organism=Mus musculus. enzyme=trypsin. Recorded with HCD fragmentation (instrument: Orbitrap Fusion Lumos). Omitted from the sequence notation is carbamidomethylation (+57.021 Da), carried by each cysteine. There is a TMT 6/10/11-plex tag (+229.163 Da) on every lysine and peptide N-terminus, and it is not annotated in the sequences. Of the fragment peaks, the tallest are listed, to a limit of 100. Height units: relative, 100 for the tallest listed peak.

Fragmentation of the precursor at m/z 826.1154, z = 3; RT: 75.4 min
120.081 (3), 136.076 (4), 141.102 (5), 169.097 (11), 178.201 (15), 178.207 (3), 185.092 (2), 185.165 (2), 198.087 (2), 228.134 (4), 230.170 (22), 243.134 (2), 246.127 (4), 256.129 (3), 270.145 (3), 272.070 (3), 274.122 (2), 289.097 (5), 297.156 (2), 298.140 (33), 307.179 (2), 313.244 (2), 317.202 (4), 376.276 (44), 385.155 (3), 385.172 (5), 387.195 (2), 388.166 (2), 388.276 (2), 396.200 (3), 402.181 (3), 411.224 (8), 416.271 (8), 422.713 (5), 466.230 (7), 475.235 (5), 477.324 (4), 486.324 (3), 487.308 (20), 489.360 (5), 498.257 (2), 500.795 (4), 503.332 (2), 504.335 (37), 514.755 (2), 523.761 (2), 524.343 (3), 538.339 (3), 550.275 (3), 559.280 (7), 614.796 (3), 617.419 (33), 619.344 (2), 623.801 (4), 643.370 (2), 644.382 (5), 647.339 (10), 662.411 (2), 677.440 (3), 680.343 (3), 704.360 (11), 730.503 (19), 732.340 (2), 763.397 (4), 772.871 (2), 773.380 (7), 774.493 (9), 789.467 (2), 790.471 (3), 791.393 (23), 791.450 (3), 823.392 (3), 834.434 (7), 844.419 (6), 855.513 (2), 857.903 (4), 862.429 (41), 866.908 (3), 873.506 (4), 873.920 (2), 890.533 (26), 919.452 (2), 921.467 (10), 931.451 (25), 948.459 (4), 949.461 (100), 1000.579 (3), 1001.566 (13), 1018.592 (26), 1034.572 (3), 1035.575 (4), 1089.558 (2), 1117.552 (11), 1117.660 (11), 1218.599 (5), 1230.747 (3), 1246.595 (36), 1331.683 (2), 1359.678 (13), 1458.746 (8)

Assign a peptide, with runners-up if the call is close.
1. SVACGSASPAELVQCLLQK: confident, 99%

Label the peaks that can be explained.
141.102 PA-CO internal
169.097 PA internal
185.092 SP internal
228.134 VQ internal
230.170 whole tag
243.134 EL internal
246.127 CL-CO internal
256.129 ASP internal
274.122 CL internal
289.097 QC internal
298.140 PAE internal
317.202 b1
376.276 y1
385.172 SPAE internal
388.166 VQC internal
388.276 a2
402.181 QCL internal
411.224 PAEL internal
416.271 b2
486.324 y2-H2O
487.308 b3
504.335 y2
617.419 y3
619.344 a4
647.339 b4
704.360 b5
730.503 y4
763.397 a6
773.380 b6-H2O
791.393 b6
834.434 a7
844.419 b7-H2O
862.429 b7
873.506 y5-NH3
890.533 y5
921.467 a8
931.451 b8-H2O
949.461 b8
1001.566 y6-NH3
1018.592 y6
1089.558 a10
1117.552 b10
1117.660 y7
1218.599 a11
1230.747 y8
1246.595 b11
1331.683 a12
1359.678 b12
1458.746 b13

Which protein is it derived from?
Carboxylesterase 3A (Ces3a, Q63880), residues 281 to 299 (not unique: other genes encoding it, 1).

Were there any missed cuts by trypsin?
None present.

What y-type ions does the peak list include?
y1, y2, y3, y4, y5, y6, y7 and y8.

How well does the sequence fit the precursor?
A theoretical m/z of 826.1150 puts the error at +0.5 ppm.